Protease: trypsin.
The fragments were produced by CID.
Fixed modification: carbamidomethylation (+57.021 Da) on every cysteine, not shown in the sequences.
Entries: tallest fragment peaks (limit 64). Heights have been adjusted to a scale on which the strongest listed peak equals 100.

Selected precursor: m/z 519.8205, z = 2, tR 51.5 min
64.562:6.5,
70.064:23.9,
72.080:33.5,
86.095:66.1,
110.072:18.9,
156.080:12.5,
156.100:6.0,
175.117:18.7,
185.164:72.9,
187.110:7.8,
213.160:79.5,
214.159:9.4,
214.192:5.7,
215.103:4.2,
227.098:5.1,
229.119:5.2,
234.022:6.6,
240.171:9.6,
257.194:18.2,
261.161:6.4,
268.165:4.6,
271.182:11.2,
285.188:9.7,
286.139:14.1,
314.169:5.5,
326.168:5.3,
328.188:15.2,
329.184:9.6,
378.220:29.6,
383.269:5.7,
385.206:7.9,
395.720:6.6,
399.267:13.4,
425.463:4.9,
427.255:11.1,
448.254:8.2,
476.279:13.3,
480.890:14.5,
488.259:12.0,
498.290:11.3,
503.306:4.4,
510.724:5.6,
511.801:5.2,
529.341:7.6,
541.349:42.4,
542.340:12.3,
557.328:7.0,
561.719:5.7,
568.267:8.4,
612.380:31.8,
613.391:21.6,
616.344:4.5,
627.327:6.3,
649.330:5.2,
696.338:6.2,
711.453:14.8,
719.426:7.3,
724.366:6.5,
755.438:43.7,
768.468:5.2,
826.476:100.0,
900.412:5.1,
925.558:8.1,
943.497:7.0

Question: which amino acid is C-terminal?
Residue: arginine (R).

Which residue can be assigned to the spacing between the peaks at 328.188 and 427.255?
The residue mass of valine (V) is 99.068, which matches the gap of 99.067.

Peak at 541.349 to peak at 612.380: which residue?
The interval measures 71.031 and matches alanine (A), residue mass 71.037.

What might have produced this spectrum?
IVDVAPVAVR
Certainty: 99%

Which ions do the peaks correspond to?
{"175.117": "y(1)+ +R", "541.349": "y(5)+", "271.182": "y(5)++", "612.380": "y(6)+ +A", "711.453": "y(7)+ +V", "826.476": "y(8)+ +D", "925.558": "y(9)+ +V", "213.160": "b(2)+ +IV", "328.188": "b(3)+ +D", "427.255": "b(4)+ +V", "498.290": "b(5)+ +A", "185.164": "a(2)+", "187.110": "internal VD-CO", "215.103": "internal VD", "268.165": "internal VAP", "286.139": "internal DVA", "314.169": "internal VDV", "385.206": "internal VDVA", "70.064": "immonium P", "72.080": "immonium V", "86.095": "immonium L/I"}

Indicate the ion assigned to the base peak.
m/z 826.476, ion y(8)+, the last 8 residues (DVAPVAVR), charge 1+.